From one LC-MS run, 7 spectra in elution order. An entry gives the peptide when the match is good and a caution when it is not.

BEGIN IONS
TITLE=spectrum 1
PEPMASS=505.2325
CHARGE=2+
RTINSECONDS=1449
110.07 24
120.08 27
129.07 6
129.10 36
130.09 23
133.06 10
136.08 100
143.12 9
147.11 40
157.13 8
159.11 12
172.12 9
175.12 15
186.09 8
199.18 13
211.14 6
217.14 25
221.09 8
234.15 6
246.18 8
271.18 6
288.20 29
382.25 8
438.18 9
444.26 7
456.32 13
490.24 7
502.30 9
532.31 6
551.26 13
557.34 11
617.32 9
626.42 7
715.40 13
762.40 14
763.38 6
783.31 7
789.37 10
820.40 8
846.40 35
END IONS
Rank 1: YGGDDVDLR
Confidence: 75%
Annotation: 175.12 -> y1, 288.20 -> y2, 502.30 -> y4, 617.32 -> y5, 789.37 -> y7, 846.40 -> y8, 221.09 -> b2, 271.18 -> y2-NH3, 136.08 -> immonium Y

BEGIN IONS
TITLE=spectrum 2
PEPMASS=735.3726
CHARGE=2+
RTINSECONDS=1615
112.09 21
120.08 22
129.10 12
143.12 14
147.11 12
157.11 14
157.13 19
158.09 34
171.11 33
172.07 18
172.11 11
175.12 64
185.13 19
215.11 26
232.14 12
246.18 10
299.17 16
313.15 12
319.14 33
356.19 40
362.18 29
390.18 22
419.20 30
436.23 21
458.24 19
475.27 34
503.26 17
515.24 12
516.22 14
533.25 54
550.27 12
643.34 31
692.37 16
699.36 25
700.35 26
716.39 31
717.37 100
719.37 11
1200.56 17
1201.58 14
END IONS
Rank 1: VAVGFDTHPNGEVK
Confidence: 85%
Chemical formula: C65H100N18O21 | Matched intensity: 15%
Annotation: 147.11 -> y1, 246.18 -> y2, 643.34 -> y6, 1200.56 -> y11, 171.11 -> b2, 129.10 -> y1-H2O, 143.12 -> a2, 120.08 -> immonium F

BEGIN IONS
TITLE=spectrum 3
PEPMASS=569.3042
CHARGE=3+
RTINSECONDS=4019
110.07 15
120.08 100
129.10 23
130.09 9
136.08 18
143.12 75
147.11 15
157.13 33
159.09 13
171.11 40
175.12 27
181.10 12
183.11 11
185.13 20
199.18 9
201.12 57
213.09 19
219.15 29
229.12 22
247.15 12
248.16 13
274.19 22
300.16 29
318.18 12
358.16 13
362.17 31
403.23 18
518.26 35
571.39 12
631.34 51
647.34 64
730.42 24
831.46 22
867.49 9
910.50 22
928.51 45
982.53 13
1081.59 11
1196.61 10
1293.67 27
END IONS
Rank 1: IADIPDVDLSQLGVTK with a sodium ion in place of a proton (+21.982 Da) (unlocalised)
Confidence: 90%
Annotation: 147.11 -> y1, 248.16 -> y2, 982.53 -> y9, 1081.59 -> y10, 1196.61 -> y11, 1293.67 -> y12, 647.34 -> y12++, 185.13 -> b2, 300.16 -> b3, 129.10 -> y1-H2O, 130.09 -> y1-NH3, 157.13 -> a2

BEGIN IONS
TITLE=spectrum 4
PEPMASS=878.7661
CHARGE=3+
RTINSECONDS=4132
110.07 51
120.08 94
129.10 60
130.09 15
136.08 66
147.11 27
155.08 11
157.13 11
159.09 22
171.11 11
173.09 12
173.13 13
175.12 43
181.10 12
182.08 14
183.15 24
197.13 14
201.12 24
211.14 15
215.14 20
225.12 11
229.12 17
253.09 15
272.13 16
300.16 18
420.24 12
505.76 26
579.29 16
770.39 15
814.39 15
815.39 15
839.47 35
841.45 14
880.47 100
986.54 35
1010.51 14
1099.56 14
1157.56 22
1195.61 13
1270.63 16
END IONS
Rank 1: RDHM[Oxidation]VLLEFVTAAGITHGMDELY
Confidence: 50%
Annotation: 182.08 -> y1, 1010.51 -> b8, 505.76 -> b8++, 579.29 -> b9++, 770.39 -> b14-NH3++, 110.07 -> immonium H, 120.08 -> immonium F, 136.08 -> immonium Y

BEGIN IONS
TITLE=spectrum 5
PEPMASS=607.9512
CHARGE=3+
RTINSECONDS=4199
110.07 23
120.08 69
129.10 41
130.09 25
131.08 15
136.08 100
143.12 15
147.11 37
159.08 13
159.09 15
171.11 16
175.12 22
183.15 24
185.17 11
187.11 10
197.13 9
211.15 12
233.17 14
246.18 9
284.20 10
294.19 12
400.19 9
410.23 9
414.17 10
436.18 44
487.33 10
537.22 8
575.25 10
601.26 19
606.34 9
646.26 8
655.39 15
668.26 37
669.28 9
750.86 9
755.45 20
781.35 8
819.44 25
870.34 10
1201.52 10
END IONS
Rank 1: TGYSVIPDAMFDIQVK, carrying a calcium ion in place of two protons (+37.947 Da) at an undetermined site
Confidence: 40%
Annotation: 147.11 -> y1, 246.18 -> y2, 487.33 -> y4, 1201.52 -> y10, 601.26 -> y10++, 750.86 -> y13++, 159.08 -> b2, 129.10 -> y1-H2O, 130.09 -> y1-NH3, 131.08 -> a2, 183.15 -> internal IP-CO, 187.11 -> internal SV, 211.15 -> internal IP, 120.08 -> immonium F, 136.08 -> immonium Y

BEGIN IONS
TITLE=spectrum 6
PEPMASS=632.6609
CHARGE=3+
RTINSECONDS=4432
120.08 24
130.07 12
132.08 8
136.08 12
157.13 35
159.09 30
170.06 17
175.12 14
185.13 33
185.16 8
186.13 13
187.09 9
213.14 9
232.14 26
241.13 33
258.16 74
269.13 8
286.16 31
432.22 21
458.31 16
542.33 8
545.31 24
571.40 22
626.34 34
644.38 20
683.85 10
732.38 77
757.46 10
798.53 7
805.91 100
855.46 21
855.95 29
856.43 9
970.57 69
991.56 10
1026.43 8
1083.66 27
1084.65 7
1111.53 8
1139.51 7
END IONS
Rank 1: WVFPDTNSGIIVLAEGR with a sodium ion in place of a proton (+21.982 Da); the site is not settled
Confidence: 90%
Annotation: 175.12 -> y1, 232.14 -> y2, 432.22 -> y4, 545.31 -> y5, 644.38 -> y6, 757.46 -> y7, 683.85 -> y13++, 732.38 -> y14++, 805.91 -> y15++, 286.16 -> b2, 1026.43 -> b9, 1139.51 -> b10, 258.16 -> a2, 157.13 -> internal LA-CO, 185.13 -> internal LA, 120.08 -> immonium F, 159.09 -> immonium W

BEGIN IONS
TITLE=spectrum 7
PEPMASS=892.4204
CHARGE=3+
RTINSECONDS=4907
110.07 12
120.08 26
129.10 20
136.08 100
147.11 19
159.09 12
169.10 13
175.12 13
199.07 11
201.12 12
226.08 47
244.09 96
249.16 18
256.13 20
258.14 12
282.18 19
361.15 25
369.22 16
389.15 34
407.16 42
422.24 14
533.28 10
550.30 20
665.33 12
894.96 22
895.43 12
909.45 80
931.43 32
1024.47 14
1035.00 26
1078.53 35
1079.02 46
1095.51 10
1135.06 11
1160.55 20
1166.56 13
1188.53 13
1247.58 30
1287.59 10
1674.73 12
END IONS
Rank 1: no reliable match

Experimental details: Digestion of the proteins employed trypsin. Dissociation method: HCD.